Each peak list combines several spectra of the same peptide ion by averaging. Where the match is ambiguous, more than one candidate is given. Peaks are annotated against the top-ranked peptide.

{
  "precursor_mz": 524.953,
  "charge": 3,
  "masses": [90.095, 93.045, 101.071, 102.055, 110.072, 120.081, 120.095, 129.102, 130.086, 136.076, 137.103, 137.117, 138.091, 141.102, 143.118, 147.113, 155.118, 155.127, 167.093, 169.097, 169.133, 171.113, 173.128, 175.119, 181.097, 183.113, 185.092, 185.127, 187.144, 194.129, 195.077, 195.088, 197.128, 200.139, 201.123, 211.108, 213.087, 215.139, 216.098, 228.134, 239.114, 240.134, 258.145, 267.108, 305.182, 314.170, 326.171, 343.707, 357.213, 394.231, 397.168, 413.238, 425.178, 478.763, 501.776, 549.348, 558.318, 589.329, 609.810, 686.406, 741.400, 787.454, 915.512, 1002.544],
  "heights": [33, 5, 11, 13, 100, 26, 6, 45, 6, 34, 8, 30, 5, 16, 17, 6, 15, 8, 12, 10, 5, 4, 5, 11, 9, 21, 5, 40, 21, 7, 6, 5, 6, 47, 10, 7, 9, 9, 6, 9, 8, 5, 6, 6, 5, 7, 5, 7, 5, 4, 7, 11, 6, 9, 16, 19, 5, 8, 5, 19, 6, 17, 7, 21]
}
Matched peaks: 185.127 y_1 +R[+10.0083] | 314.170 y_2 +E | 413.238 y_3 +V | 549.348 y_4 +K[+8.0142] | 686.406 y_5 +H | 343.707 y_5++ | 787.454 y_6 +T | 394.231 y_6++ | 915.512 y_7 +Q | 1002.544 y_8 +S | 501.776 y_8++ | 558.318 y_9++ +L | 228.134 b_2 +NL | 211.108 b_2-NH3 | 200.139 a_2 | 101.071 Q immonium | 102.055 E immonium | 110.072 H immonium
Peptide matches:
#1 NLETLSQTHK[+8.0142]VER[+10.0083], probability 99%
Modified residues: a heavy SILAC label on K10 and a heavy SILAC label on R13 | Formula: C53[13C]12H111N15[15N]6O23 | Theoretical neutral mass: 1571.8386 Da | Intensity explained: 42% | Bonds covered: 10 of 12 | Protein: tRNA/tmRNA (uracil-C(5))-methyltransferase (trmA, P23003) | Order taken from the database: N1-L2, E3-T4

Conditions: The sample comes from Escherichia coli. Precursor fragmentation: HCD.